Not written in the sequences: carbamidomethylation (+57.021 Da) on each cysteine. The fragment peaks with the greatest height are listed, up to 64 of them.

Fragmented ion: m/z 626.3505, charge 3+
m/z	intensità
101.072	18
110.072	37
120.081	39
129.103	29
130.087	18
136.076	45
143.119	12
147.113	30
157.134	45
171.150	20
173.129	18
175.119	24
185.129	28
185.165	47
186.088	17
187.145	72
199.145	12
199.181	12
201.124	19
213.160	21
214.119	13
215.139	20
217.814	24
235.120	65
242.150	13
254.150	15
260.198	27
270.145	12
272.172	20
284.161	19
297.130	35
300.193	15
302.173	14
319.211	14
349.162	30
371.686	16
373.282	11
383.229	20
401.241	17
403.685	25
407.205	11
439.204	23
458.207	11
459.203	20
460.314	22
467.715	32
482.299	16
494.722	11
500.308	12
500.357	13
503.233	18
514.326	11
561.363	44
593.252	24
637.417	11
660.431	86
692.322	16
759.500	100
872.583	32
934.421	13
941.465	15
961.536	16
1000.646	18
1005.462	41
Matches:
#1 PHNPM[Oxidation]VNAGAIVVTSLIK, almost certain
Formula: C83H141N23O24S
Monoisotopic mass: 1876.0241 Da
Backbone bonds with an ion: 15 of 17
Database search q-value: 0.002
Taxon: Homo sapiens
Peaks accounted for: H immonium (110.072), y1-18 (129.103), y1-17 (130.087), y1 (147.113), int(AI-28) (157.134), int(VV-28) (171.150), int(VT-28) (173.129), int(AI) (185.129), int(IV-28) (185.165), int(NA) (186.088), y3^2 (187.145), int(VV) (199.145), int(VT) (201.124), int(IV) (213.160), int(VN) (214.119), b2 (235.120), int(GAI) (242.150), y2 (260.198), int(TSL-18) (284.161), b5^2 (297.130), int(VVT) (300.193), int(TSL) (302.173), b3 (349.162), y3 (373.282), int(VTSL) (401.241), b7^2 (403.685), b8^2 (439.204), int(NPM[Oxidation]V) (458.207), b9-17^2 (459.203), y4 (460.314), b9^2 (467.715), b10-17^2 (494.722), b10^2 (503.233), y5 (561.363), b5 (593.252), y6 (660.431), b6 (692.322), y7 (759.500), y8 (872.583), b9 (934.421), b10-64 (941.465), y10 (1000.646), b10 (1005.462)

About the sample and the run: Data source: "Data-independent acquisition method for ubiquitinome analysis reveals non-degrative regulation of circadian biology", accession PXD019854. The biological source of the sample is Homo sapiens. The enzyme used for digestion was trypsin. Acquisition: HCD on Q Exactive.